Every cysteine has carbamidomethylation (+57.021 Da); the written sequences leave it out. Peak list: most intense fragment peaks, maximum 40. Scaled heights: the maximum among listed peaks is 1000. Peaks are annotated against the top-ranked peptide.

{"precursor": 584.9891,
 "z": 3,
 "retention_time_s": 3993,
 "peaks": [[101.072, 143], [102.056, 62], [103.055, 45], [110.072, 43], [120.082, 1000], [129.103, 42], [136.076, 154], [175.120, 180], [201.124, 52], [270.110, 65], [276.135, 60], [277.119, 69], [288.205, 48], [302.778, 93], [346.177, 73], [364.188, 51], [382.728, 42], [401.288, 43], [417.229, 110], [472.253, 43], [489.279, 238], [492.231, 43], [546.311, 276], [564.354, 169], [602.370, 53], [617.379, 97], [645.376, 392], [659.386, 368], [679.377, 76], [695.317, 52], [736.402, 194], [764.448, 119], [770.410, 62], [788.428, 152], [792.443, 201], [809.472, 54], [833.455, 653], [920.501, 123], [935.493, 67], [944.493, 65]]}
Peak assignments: 175.120 y1 +R, 288.205 y2 +I, 401.288 y3 +I, 564.354 y4 +Y, 679.377 y5 +D, 736.402 y6 +G, 833.455 y7 +P, 417.229 y7++, 546.311 b4, 645.376 b5 +V, 792.443 b6 +F, 920.501 b7 +Q, 944.493 y8-NH3, 472.253 y8-H2O++, 617.379 a5, 764.448 a6, 270.110 int PGD, 276.135 int FQ, 277.119 int FE, 101.072 imm(Q), 102.056 imm(E), 120.082 imm(F), 136.076 imm(Y)
Candidate peptides: {"LRFEVFQPGDYIIR": 0.99}
Elemental formula: C83H125N21O21
Calculated monoisotopic mass: 1751.9359 Da
Intensity explained: 74%
Backbone bonds with an ion: 10 of 13
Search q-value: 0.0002
Precursor neutral mass: 1751.945 Da
Order not fixed by the main ion series: L1-E4

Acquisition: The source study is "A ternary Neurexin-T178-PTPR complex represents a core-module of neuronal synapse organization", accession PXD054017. The study's record names Mus musculus and Rattus norvegicus. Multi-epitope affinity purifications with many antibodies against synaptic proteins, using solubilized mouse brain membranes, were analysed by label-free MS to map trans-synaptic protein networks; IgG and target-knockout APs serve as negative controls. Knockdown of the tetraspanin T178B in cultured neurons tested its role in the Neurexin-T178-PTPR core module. The proteins had been digested by trypsin. These are HCD spectra.